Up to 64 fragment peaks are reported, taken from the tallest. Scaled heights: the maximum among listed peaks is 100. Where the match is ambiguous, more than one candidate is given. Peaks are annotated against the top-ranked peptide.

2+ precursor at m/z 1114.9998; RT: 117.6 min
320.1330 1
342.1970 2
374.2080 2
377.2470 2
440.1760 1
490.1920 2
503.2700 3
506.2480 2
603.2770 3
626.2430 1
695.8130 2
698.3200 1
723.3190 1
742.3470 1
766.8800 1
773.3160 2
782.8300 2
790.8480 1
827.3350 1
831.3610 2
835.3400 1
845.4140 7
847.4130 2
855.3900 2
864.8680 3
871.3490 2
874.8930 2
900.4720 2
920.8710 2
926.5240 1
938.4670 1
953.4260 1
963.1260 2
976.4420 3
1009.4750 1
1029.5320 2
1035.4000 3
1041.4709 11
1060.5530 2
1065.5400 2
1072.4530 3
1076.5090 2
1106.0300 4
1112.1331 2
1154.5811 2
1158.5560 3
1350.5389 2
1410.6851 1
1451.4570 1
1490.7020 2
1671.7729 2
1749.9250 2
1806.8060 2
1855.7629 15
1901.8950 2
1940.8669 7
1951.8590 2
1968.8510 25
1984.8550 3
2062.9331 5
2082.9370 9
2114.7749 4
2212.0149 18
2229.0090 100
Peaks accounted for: y4 503.2700; y17 1951.8590; y17++ 976.4420; b5 490.1920; b10 1035.4000; b13 1350.5389; b17 1855.7629; b18 1968.8510; b19++ 1041.4709; y9-H2O 1029.5320; a18 1940.8669
Potential peptides:
  GYGPDGHFGM[+15.9949]FPANYVELIE - fairly high, 90%
Chemical formula: C103H141N23O31S
Calculated mass: 2227.9885 Da
Bond coverage: 8 of 19
Source protein: Drebrin-like protein (DBNL, Q9UJU6)
Residues: 411-430
Protein's organism: Homo sapiens
Observed mass: 2227.985 Da
Order not fixed by the main ion series: G1-G3, P4-D5, G6-M10, F11-A13, N14-V16
Probably co-isolated: EYFGEFGEIEAIELPM[+15.9949]DPK, 2+, precursor 1115.51. Ions: y5 603.2770; b5 626.2430; b6 773.3160; b9 1072.4530

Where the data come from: Organism of origin: Homo sapiens. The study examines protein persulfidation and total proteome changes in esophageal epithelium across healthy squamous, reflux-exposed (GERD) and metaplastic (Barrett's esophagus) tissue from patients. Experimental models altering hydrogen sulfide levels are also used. Sample conditions: material: esophageal biopsy. enzyme=trypsin. Recorded on timsTOF Pro 2.